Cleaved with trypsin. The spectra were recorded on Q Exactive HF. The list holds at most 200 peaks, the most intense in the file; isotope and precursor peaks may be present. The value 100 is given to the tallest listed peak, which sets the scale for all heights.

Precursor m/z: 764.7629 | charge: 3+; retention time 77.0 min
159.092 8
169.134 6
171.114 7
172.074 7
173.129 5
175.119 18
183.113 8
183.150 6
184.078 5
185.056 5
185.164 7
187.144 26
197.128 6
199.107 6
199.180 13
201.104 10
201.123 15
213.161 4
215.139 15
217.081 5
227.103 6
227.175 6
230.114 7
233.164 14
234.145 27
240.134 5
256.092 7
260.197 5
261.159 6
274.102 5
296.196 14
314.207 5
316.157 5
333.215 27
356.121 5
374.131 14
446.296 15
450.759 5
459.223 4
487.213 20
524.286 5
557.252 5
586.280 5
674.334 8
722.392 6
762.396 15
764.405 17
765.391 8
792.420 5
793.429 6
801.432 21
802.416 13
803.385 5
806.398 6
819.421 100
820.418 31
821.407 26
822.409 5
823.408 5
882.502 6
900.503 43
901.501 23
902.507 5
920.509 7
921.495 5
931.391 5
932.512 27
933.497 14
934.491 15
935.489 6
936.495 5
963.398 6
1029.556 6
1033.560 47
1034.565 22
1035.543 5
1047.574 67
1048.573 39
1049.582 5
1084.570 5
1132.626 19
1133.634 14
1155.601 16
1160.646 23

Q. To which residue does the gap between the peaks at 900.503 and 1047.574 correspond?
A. The spacing of 147.071 matches phenylalanine (F), whose residue mass is 147.068.

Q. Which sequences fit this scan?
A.
1. LLKTESEVFIVTLGNSDIVSK (99%)

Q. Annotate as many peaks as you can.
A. 169.134 -> b3-18^2; 171.114 -> internal LG; 173.129 -> internal VT-28; 183.113 -> internal VT-18; 185.164 -> internal IV-28; 199.180 -> a2; 201.123 -> internal VT; 213.161 -> internal IV; 215.139 -> y4-17^2; 217.081 -> internal ES; 227.175 -> b2; 233.164 -> internal FI-28; 234.145 -> y2; 261.159 -> internal FI; 296.196 -> internal IVT-18; 314.207 -> internal IVT; 333.215 -> y3; 374.131 -> internal GNSD; 446.296 -> y4; 450.759 -> b8^2; 524.286 -> b9^2; 762.396 -> y7; 801.432 -> b7; 819.421 -> y8; 820.418 -> y8 iso1; 882.502 -> b8-18; 900.503 -> b8; 901.501 -> b8 iso1; 902.507 -> b8 iso2; 932.512 -> y9; 1029.556 -> b9-18; 1033.560 -> y10; 1034.565 -> y10 iso1; 1047.574 -> b9; 1048.573 -> b9 iso1; 1049.582 -> b9 iso2; 1132.626 -> y11; 1133.634 -> y11 iso1; 1160.646 -> b10

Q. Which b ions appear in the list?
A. b2, b7, b8, b9 and b10.

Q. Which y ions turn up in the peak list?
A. y2, y3, y4, y7, y8, y9, y10 and y11.